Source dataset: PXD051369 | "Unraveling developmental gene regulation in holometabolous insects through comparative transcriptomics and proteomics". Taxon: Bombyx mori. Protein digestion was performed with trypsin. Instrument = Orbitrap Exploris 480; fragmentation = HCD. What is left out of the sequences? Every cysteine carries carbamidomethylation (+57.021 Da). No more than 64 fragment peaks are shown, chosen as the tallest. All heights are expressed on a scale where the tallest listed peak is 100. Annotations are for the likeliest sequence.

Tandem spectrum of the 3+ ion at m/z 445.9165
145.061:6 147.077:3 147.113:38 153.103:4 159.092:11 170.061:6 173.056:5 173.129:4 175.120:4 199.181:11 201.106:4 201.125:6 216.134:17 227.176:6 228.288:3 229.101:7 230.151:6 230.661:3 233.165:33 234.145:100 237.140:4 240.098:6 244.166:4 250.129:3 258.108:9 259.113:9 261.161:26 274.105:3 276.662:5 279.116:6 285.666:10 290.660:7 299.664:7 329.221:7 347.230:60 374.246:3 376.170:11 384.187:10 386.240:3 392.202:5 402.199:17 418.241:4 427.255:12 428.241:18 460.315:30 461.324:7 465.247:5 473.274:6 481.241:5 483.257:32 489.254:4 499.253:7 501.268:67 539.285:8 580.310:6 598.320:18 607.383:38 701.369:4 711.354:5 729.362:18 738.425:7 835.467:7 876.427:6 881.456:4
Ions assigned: 145.061 a2, 147.113 y1, 173.056 b2, 173.129 int IS-CO, 199.181 int II-CO, 201.106 int PM-CO, 201.125 int IS, 216.134 y2-H2O, 227.176 int II, 229.101 int PM, 230.151 int TK, 230.661 y4++, 233.165 int FI-CO, 234.145 y2, 261.161 int FI, 274.105 b3, 279.116 int MF, 290.660 b6-H2O++, 299.664 b6++, 329.221 y3-H2O, 347.230 y3, 374.246 int FII, 376.170 int PMF, 384.187 b4-H2O, 386.240 int GTKV, 392.202 int MFI, 402.199 b4, 418.241 y7++, 460.315 y4, 473.274 a5, 483.257 b5-H2O, 489.254 int PMFI, 501.268 b5, 580.310 b6-H2O, 598.320 b6, 607.383 y5, 701.369 a7, 711.354 b7-H2O, 729.362 b7, 738.425 y6, 876.427 b8
ID: DGTKVPMFIISK (confidence 99%)
Elemental formula: C61H102N14O17S
Bond coverage: 10 of 11
Observed mass: 1334.728 Da